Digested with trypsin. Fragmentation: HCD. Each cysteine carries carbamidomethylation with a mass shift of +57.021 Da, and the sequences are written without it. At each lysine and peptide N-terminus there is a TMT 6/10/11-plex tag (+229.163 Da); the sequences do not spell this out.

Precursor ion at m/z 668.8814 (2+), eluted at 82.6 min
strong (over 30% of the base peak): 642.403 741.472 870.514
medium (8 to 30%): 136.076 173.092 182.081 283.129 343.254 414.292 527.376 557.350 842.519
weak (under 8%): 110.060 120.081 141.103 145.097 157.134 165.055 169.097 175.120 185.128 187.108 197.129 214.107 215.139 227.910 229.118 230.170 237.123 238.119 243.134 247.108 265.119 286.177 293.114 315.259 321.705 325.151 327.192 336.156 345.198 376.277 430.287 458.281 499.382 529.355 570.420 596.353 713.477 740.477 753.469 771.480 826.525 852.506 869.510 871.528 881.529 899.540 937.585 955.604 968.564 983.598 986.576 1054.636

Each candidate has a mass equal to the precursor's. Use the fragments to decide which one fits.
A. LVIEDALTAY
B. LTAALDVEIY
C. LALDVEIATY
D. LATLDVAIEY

C, i.e. LALDVEIATY. Matches among the b and y ions: 4 for A, 2 for B, 10 for C and 4 for D.

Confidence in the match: near certain
Fragment assignments:
ion	m/z
y1	182.081
y2	283.129
b1	343.254
b2	414.292
b3	527.376
b4	642.403
b5	741.472
b6	870.514
b7	983.598
b8	1054.636
y2-H2O	265.119
y3-H2O	336.156
b6-H2O	852.506
a1	315.259
a3	499.382
a5	713.477
a6	842.519
a7	955.604
AT-CO internal	145.097
AL-CO internal	157.134
AT internal	173.092
AL internal	185.128
EI-CO internal	215.139
LD internal	229.118
EI internal	243.134
IAT internal	286.177
imm Y	136.076
intact tag	230.170